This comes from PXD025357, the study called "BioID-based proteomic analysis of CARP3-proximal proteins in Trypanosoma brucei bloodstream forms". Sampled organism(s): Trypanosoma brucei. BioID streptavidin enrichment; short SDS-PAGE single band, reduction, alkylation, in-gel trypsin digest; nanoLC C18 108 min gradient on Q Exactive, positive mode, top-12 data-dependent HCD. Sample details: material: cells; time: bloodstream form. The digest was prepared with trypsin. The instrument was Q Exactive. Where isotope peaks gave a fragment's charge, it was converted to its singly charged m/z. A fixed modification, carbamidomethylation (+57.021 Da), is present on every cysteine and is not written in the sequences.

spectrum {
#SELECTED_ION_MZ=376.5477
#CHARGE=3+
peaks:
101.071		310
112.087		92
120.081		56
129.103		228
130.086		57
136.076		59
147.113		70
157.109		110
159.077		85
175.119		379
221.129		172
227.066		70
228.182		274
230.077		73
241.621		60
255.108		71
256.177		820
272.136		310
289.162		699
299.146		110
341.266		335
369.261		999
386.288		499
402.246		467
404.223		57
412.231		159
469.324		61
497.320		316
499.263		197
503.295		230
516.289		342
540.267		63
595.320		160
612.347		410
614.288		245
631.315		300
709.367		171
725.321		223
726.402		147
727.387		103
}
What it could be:
* RVLQDNINR: 99%
Modified residues: none | Elemental formula: C46H82N18O15 | Precursor error: +0.5 ppm | Share of listed intensity explained: 74% | Cleavages seen: 7 of 8 | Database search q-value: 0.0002 | Order not shown by the fragments: R1-V2
Identified fragments:
175.119  y1
289.162  y2
402.246  y3
516.289  y4
631.315  y5
256.177  b2
369.261  b3
497.320  b4
612.347  b5
157.109  y1-H2O
272.136  y2-NH3
499.263  y4-NH3
614.288  y5-NH3
120.081  b2-NH3++
595.320  b5-NH3
709.367  b6-NH3
228.182  a2
341.266  a3
469.324  a4
230.077  internal DN
101.071  imm. Q
112.087  imm. R-NH3